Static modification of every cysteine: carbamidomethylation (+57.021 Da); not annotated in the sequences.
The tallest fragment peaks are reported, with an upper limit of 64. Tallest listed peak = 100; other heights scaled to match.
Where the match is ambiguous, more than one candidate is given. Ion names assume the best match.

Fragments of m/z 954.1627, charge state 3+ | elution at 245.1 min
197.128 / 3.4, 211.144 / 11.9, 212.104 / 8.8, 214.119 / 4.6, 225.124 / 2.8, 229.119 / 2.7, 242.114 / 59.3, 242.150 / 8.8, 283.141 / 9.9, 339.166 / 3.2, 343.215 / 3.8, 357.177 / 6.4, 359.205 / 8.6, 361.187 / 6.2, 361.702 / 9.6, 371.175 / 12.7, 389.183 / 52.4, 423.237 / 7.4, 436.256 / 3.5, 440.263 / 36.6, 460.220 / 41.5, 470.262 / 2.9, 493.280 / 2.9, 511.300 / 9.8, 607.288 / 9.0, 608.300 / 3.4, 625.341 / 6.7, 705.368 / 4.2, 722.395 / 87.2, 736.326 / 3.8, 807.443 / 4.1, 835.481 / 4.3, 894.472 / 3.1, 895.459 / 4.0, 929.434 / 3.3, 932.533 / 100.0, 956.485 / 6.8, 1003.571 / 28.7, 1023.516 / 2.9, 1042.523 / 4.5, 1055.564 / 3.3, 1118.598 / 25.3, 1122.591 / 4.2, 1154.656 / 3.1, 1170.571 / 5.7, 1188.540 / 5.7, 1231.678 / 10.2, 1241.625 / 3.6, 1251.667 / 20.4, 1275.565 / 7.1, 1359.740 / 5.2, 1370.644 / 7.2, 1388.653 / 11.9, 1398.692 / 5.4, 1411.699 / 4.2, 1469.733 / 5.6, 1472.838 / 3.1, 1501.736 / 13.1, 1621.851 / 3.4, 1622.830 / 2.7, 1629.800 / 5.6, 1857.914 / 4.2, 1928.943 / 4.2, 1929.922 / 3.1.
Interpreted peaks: 440.263 [y4]; 511.300 [y5]; 625.341 [y6]; 722.395 [y7]; 361.702 [y7++]; 835.481 [y8]; 932.533 [y9]; 1003.571 [y10]; 1118.598 [y11]; 1231.678 [y12]; 1359.740 [y13]; 1472.838 [y14]; 242.114 [b2]; 389.183 [b3]; 460.220 [b4]; 607.288 [b5]; 736.326 [b6]; 1188.540 [b10]; 1275.565 [b11]; 1388.653 [b12]; 1501.736 [b13]; 1629.800 [b14]; 1857.914 [b16]; 1928.943 [b17]; 423.237 [y4-NH3]; 705.368 [y7-NH3]; 371.175 [b3-H2O]; 1370.644 [b12-H2O]; 214.119 [a2]; 361.187 [a3]; 211.144 [internal-PI]; 212.104 [internal-PN]; 229.119 [internal-DL]; 242.150 [internal-LQ]; 283.141 [internal-PNA]; 357.177 [internal-QLD]; 470.262 [internal-LQLD]; 493.280 [internal-PIPNA]
First choice: [+42.0106]-AQFAFESDLHSLLQLDAPIPNAPPAR
Est. probability: 99%
Monoisotopic mass: 2859.4555 Da; Mass error: +3.7 ppm; Bonds covered: 18 of 25; Protein match: Cell division cycle protein 20 homolog (CDC20, Q12834); Location: 2-27; Species: Homo sapiens; Order taken from the database: A1-Q2, S7-H10, P23-R26

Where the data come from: Derived from Homo sapiens. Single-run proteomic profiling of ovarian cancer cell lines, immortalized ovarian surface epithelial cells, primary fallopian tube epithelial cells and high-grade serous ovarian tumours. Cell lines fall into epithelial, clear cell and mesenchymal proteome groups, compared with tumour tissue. Sample conditions: material: cell line; strain: CAOV3. The digest was prepared with trypsin. Fragmented using HCD.